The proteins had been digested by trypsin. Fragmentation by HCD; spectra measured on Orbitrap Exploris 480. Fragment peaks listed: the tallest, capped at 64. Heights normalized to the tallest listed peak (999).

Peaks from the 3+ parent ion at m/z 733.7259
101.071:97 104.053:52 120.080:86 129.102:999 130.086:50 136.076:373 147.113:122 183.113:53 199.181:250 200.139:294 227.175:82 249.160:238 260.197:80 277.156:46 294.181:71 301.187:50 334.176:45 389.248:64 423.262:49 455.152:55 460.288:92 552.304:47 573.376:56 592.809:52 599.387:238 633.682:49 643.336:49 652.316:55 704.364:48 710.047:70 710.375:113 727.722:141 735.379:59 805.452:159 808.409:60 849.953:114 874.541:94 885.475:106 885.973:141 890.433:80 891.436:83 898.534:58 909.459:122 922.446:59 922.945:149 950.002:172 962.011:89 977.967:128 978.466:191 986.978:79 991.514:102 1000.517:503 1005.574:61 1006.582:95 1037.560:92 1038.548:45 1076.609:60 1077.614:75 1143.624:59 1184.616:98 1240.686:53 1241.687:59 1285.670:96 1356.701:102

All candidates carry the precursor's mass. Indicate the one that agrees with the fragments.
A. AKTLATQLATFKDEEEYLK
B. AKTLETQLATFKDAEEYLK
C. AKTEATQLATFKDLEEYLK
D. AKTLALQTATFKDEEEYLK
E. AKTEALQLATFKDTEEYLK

Answer: C, AKTEATQLATFKDLEEYLK. The counts of b and y ions that match are 9 for A, 8 for B, 17 for C, 9 for D and 10 for E.

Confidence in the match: firm, 99%
Fragment assignments: y1 (147.11); y2 (260.20); y3 (423.26); y4 (552.30); y7 (909.46); y8 (1037.56); y9 (1184.62); y9++ (592.81); y10 (1285.67); y10++ (643.34); y11 (1356.70); y14++ (849.95); y15++ (885.48); y16++ (950.00); y17++ (1000.52); y18+++ (710.05); b2 (200.14); b3 (301.19); y1-H2O (129.10); y1-NH3 (130.09); y17-H2O++ (991.51); b2-NH3 (183.11); prec-H2O+++ (727.72); imm. Q (101.07); imm. F (120.08); imm. Y (136.08); y18+++ isotope (710.38); y15++ isotope (885.97)